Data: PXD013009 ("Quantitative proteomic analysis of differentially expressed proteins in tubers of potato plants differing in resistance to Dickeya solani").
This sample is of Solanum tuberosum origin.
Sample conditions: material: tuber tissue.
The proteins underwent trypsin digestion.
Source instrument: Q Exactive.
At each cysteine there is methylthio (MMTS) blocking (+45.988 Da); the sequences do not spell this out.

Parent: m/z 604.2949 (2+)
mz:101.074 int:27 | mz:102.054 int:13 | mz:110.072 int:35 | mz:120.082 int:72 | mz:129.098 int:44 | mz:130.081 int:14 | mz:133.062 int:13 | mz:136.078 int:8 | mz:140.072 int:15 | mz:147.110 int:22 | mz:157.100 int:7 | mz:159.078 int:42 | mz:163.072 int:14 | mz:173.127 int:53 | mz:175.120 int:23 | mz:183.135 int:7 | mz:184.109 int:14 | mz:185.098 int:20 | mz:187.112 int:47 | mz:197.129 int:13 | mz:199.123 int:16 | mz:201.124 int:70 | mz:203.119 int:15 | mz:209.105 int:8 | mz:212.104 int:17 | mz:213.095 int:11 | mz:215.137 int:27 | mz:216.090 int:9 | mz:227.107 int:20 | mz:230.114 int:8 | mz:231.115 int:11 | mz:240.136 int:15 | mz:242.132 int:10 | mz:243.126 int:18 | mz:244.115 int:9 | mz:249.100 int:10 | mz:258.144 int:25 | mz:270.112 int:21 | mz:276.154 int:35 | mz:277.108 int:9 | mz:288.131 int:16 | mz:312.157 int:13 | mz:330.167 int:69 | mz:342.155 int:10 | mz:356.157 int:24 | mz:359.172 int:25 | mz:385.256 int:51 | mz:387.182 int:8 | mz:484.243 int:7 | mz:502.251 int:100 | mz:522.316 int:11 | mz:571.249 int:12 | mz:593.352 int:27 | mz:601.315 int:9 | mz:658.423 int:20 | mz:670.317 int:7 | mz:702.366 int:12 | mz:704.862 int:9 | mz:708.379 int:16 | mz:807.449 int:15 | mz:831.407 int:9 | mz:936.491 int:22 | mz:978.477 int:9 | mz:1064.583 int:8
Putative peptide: QTFETVPEEK - firm, 99%
Molecular formula: C53H82N12O20 | Monoisotopic mass: 1206.5768 Da | Precursor mass error: -1.3 ppm | Explained intensity: 31% | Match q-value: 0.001 | From protein: GRAM domain-containing protein (KY290_032680, A0ABQ7UCT7) | Position in protein: 89-98 | Precursor neutral mass: 1206.575 Da | Stretches of unproven order: Q1-T2, P7-E8, E9-K10
Identified fragments:
immonium E 102.054
immonium F 120.082
b2-H2O+ 212.104
b2+ 230.114
y2-H2O+ 258.144
y2+ 276.154
internal ETV-H2O 312.157
internal ETV 330.167
b3-H2O+ 359.172
y3-H2O+ 387.182
y4-H2O+ 484.243
y4+ 502.251
y5+ 601.315
y6+ 702.366
y7+ 831.407
y8+ 978.477